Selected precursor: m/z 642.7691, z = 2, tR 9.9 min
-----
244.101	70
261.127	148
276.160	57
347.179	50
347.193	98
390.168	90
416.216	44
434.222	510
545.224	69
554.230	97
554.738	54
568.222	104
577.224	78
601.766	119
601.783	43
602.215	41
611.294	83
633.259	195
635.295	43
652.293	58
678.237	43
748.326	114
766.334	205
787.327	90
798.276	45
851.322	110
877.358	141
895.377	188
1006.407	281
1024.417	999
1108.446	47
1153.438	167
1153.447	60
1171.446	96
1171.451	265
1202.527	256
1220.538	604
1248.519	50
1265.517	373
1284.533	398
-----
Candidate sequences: {"M[Oxidation]LELC[Carbamidomethyl]C[Carbamidomethyl]EGTR": "45%", "something unlisted": "55%"}
Precursor neutral mass: 1283.524 Da
What each peak is: 261.127: b2, 390.168: b3, 877.358: y7-H2O, 895.377: y7, 1006.407: y8-H2O, 1024.417: y8, 1284.533: p

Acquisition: The material is from Bos taurus. Peptides were generated by digestion with trypsin. Instrument of acquisition: timsTOF Pro.